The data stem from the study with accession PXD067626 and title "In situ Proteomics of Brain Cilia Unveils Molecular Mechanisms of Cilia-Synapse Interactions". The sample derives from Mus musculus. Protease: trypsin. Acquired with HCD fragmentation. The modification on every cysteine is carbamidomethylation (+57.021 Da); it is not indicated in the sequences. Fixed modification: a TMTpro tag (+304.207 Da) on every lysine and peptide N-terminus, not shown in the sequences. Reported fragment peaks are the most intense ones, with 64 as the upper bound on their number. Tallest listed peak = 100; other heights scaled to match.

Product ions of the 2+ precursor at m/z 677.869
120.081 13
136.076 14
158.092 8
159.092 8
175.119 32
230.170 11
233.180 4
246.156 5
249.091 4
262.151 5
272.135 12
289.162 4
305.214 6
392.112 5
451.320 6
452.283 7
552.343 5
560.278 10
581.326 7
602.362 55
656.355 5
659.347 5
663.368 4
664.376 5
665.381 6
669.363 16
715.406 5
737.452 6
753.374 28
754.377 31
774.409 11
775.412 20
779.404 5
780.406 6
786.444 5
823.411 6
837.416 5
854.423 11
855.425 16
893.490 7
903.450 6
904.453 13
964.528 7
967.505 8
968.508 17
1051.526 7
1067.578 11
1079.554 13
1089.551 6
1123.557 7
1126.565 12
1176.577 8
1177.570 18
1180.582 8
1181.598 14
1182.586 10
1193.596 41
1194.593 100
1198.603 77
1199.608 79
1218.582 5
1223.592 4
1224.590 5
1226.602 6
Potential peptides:
1. FEGDTLVNR, 99%
Calculated mass: 1353.7213 Da; Cleavages seen: 7 of 8; Protein: Green fluorescent protein (GFP, P42212); Taxon: Aequorea victoria; Order taken from the database: G3-D4
Assigned peaks:
- 120.081: imm F
- 158.092: y1-17
- 175.119: y1
- 272.135: y2-17
- 289.162: y2
- 305.214: intact tag
- 452.283: b1
- 581.326: b2
- 602.362: y5
- 753.374: b4
- 774.409: y7
- 854.423: b5
- 903.450: y8
- 967.505: b6